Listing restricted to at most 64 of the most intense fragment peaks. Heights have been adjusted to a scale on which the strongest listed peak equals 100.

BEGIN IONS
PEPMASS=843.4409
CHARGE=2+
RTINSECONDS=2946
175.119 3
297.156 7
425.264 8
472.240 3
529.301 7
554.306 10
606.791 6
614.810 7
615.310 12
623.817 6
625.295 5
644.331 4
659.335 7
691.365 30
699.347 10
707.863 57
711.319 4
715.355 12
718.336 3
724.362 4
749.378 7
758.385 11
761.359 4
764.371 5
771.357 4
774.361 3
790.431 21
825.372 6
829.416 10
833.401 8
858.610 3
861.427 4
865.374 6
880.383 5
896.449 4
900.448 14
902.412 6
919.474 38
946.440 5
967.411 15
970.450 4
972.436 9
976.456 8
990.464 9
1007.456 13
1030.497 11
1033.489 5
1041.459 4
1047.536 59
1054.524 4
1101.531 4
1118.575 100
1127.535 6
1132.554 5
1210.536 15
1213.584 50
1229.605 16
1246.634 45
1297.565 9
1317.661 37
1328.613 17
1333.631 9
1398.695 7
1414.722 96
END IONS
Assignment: VATPAQAQEVHEHIR
How sure: 99%
PTMs: none | Elemental formula: C72H116N24O23 | Intensity explained: 67% | Bonds covered: 13 of 14 | Protein's organism: Toxoplasma gondii | Order not fixed by the main ion series: V1-A2
Peak identities: 1118.575 is y9 | 1414.722 is y12 | 1047.536 is y8 | 707.863 is y12^2+ | 1246.634 is y10 | 919.474 is y7 | 1317.661 is y11 | 691.365 is y5 | 790.431 is y6 | 1229.605 is y10-17 | 615.310 is y10-17^2+ | 1030.497 is y8-17 | 758.385 is y13^2+ | 699.347 is y12-17^2+ | 554.306 is y4 | 425.264 is y3 | 1398.695 is b13 | 749.378 is y13-18^2+ | 614.810 is y10-18^2+ | 659.335 is y11^2+ | 297.156 is internal PAQ | 623.817 is y10^2+ | 625.295 is internal PAQAQE | 1101.531 is y9-17 | 896.449 is b9 | 175.119 is y1
Likely also present: EDPGLAAAAHASHSSGVSSSENNSSR [z=3] - 880.383 is y8 | 967.411 is y9 | 1210.536 is y12 | 1297.565 is y13

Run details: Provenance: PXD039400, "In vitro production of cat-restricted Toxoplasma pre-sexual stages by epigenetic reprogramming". Species in the dataset: Homo sapiens and Toxoplasma gondii RH. Sample conditions: strain: RH AP2XII-1 mAID / AP2XI-2 mAID; material: infected human foreskin fibroblast cells; genotype: AP2XII-1 and AP2XI-2 conditional double knockdown (auxin-inducible degron); treatment: indole-3-acetic acid (AP2 depletion); time: 48 h; medium: DMEM with 10% fetal bovine serum. Proteolysis was carried out with trypsin. Acquired on Q Exactive HF.